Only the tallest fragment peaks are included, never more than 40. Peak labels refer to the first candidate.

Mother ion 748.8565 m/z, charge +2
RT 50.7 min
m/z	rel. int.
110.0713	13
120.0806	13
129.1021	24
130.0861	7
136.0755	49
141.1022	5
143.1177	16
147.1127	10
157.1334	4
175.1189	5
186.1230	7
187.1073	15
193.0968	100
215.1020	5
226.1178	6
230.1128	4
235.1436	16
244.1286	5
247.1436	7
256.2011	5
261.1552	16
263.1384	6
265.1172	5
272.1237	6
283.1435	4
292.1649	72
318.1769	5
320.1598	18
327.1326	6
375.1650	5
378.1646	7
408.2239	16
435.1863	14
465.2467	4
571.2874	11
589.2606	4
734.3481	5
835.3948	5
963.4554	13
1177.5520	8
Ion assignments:
* 147.1127 = y1
* 261.1552 = y2
* 408.2239 = y3
* 571.2874 = y4
* 734.3481 = y5
* 835.3948 = y6
* 963.4554 = y8
* 1177.5520 = y10
* 320.1598 = b2
* 435.1863 = b3
* 129.1021 = y1-H2O
* 130.0861 = y1-NH3
* 244.1286 = y2-NH3
* 193.0968 = a1
* 292.1649 = a2
* 187.1073 = internal VD-CO
* 215.1020 = internal VD
* 230.1128 = internal GAT
* 265.1172 = internal TY
* 272.1237 = internal DVG
* 327.1326 = internal YY
* 120.0806 = F immonium
* 136.0755 = Y immonium
Best match: (+57.02)-YVDVGATYYFNK [likely, 70%]; or other [unlikely, 30%]
Measured neutral mass: 1495.698 Da

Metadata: Taxonomy: Escherichia coli. Digestion enzyme: trypsin. Precursors were fragmented using HCD; instrument: Q Exactive.